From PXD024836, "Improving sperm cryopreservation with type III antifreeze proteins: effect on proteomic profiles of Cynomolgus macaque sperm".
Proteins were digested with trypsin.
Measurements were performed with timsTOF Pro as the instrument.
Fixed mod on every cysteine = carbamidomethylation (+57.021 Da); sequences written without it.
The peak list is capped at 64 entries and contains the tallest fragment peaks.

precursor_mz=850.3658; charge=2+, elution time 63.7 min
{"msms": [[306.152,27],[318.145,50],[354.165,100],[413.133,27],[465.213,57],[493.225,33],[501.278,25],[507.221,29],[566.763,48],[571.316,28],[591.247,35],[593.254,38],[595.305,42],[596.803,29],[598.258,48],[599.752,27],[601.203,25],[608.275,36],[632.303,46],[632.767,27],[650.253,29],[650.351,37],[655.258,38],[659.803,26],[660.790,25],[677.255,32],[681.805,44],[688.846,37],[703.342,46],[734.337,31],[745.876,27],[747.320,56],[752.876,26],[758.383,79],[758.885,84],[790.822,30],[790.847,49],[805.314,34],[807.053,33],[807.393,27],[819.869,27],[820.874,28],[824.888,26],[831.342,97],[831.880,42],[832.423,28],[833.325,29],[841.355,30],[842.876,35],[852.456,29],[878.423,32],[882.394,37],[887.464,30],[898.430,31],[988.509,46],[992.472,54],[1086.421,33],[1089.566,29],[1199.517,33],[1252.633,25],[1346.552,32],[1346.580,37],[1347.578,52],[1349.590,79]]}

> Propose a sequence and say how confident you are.
  GEMMDLQHGSLFFST 0.99

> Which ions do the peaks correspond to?
m/z 354.165: y3
m/z 591.247: b11-H2O^2+
m/z 677.255: b6
m/z 747.320: b13^2+
m/z 758.383: y7
m/z 790.847: b14^2+
m/z 805.314: b7
m/z 841.355: precursor-H2O^2+
m/z 1086.421: b10
m/z 1199.517: b11
m/z 1346.580: b12
m/z 1347.578: b12 iso1

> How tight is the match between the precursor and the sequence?
The m/z calculates to 850.3764, so the error is -12.4 ppm.